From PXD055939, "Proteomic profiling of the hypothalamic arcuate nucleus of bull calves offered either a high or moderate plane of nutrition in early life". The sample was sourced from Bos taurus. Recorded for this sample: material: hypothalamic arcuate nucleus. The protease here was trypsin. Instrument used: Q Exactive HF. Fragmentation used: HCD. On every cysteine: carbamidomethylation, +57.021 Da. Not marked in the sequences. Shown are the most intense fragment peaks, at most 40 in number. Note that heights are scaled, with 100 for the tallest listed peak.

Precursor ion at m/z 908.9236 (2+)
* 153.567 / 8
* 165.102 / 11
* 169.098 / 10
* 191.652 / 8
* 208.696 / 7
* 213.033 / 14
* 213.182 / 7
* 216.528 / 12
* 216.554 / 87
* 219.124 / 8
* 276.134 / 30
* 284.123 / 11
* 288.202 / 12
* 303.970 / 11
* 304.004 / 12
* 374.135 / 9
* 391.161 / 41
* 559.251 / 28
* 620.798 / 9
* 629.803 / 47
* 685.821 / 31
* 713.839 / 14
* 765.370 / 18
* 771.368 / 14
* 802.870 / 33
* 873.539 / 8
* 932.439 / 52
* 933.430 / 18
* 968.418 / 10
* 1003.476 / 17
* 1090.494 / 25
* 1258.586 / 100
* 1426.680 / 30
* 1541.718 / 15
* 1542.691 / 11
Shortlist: {"FQDPAPASAPQEATDGSK": "90%"}
Formula: C77H117N21O30; Backbone bonds with an ion: 6 of 17; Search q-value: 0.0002; Measured neutral mass: 1815.833 Da; Stretches of unproven order: F1-Q2, P4-A5, P6-A7, P10-K18
Annotation: PA internal at 169.098, b2 at 276.134, DPA internal at 284.123, b3-17 at 374.135, b3 at 391.161, b5 at 559.251, y13-18^2+ at 620.798, y13^2+ at 629.803, y15^2+ at 713.839, y16^2+ at 771.368, y9 at 932.439, y10 at 1003.476, y11 at 1090.494, y13 at 1258.586, y15 at 1426.680, y16 at 1541.718